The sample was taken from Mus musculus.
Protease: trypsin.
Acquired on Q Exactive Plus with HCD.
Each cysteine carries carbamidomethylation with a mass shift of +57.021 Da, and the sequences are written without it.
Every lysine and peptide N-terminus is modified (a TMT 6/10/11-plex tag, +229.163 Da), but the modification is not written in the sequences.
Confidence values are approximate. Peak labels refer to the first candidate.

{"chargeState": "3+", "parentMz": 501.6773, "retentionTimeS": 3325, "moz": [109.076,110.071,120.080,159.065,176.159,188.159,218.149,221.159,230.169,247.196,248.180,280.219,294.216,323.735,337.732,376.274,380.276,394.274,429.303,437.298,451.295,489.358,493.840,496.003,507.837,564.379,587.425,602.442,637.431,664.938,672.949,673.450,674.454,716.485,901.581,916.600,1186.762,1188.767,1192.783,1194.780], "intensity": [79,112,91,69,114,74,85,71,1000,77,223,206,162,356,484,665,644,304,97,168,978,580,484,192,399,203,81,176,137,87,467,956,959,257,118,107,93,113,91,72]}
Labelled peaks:
ion	m/z
y1 +K	376.274
y2 +I	489.358
y3 +I	602.442
y4 +N	716.485
y6 +SI	916.600
b1 +K	587.425
b1²⁺	294.216
b2 +S	674.454
b2²⁺	337.732
b3²⁺ +I	394.274
b4 +N	901.581
b4²⁺	451.295
b5²⁺ +I	507.837
b6²⁺ +I	564.379
precursor-NH3³⁺	496.003
intact tag	230.169
Ranked matches:
1. KSINIIK (99%)
Mods: only the fixed ones
Calculated mass: 1502.0164 Da
Matched intensity: 57%
Bonds covered: 6 of 6
Source protein: DNA primase small subunit (Prim1, P20664)
Position in protein: 214-220
Order taken from the database: none